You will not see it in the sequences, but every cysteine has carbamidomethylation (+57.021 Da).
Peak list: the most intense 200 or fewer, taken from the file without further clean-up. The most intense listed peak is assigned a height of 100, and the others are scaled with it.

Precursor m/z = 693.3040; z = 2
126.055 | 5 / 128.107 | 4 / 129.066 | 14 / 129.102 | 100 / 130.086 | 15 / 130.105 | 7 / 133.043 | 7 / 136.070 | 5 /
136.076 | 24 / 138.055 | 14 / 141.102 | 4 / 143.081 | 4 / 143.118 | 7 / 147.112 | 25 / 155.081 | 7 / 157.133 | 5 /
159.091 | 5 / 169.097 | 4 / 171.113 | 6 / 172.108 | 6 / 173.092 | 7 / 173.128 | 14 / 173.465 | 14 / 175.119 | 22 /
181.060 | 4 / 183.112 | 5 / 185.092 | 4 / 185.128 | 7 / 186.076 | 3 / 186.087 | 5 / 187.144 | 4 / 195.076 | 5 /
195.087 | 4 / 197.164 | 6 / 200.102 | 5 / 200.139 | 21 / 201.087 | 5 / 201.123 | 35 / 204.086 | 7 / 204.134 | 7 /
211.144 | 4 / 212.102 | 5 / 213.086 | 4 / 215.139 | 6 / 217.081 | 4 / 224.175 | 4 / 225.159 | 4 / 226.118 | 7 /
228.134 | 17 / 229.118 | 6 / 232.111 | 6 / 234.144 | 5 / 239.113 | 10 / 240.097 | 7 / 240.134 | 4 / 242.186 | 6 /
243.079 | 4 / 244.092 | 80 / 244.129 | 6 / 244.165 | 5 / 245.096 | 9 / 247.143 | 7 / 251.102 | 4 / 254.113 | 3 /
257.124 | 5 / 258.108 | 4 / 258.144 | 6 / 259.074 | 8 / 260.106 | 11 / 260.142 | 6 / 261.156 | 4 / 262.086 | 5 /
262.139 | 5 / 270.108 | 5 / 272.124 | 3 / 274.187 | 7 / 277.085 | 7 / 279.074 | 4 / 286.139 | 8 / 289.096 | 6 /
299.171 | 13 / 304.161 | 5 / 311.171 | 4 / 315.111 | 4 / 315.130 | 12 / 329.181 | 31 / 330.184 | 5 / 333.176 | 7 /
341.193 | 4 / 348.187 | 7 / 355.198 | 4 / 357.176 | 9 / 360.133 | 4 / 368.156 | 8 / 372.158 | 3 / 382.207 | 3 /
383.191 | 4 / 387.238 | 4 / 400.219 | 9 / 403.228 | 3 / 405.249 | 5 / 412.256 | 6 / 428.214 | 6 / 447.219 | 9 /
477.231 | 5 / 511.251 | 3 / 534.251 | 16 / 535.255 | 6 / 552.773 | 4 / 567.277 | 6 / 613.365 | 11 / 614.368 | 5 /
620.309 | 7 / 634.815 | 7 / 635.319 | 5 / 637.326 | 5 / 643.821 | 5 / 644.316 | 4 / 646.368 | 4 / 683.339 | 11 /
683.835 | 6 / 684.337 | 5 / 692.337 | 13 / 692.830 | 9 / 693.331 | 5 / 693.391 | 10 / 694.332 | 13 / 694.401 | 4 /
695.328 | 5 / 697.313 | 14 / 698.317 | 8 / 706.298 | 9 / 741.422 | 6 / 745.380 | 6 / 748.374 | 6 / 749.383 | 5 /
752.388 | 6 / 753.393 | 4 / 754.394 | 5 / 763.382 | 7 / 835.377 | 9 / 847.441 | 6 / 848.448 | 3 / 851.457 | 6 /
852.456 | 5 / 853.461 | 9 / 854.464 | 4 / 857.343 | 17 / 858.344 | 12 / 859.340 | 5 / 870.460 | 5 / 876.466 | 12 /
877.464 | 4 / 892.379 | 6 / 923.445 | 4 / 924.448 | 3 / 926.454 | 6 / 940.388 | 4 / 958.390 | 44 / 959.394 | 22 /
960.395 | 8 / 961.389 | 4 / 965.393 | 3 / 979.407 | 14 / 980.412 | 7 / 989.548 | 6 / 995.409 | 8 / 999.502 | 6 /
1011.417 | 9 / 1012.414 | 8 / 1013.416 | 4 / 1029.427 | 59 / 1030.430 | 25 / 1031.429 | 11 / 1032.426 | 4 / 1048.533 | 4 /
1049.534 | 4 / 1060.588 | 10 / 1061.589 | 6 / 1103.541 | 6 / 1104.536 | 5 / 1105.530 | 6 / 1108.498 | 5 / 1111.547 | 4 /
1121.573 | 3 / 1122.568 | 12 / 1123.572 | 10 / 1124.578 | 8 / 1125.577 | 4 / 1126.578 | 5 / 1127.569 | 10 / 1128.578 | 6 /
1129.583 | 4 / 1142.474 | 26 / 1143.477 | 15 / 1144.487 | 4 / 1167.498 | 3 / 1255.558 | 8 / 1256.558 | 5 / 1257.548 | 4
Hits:
#1 AGDIATCYSNADK - 99%
Calculated mass: 1384.5929 Da | Precursor error: +0.4 ppm | Matched intensity: 38% | Measured neutral mass: 1384.593 Da
Explained peaks: y1 147.112, y2 262.139, y3 333.176, y4 447.219, y5 534.251, y6 697.313, y7 857.343, y8 958.390, y9 1029.427, b2 129.066, b3 244.092, b4 357.176, b5 428.214, y1-H2O 129.102, y1-NH3 130.086, y2-H2O 244.129, y8-H2O 940.388, y9-H2O 1011.417, b6-H2O 511.251, a4 329.181, a5 400.219, int GDI 286.139, imm C(cam) 133.043, imm Y 136.076, y1-H2O M+1 130.105, b3 M+1 245.096, a4 M+1 330.184, y5 M+1 535.255, y6 M+1 698.317, y7 M+1 858.344, y7 M+2 859.340, y8 M+1 959.394, y8 M+2 960.395, y9-H2O M+1 1012.414, y9-H2O M+2 1013.416, y9 M+1 1030.430, y9 M+2 1031.429, y9 M+3 1032.426
Probable co-eluting peptide: KLYSWNDENSK, charge 2, m/z 692.33; its peaks: y2 234.144, b2 242.186, y3 348.187, b3 405.249, y4 477.231, y6 706.298, y7 892.379, y8 979.407, y9 1142.474, y10 1255.558

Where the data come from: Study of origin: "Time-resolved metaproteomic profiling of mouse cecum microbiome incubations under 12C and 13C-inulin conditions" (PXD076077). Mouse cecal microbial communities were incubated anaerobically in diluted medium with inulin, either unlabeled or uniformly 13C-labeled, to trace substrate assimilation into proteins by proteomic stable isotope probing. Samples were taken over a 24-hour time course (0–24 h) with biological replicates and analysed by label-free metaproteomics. The enzyme used for digestion was trypsin. Fragmentation by HCD; spectra measured on Orbitrap Fusion.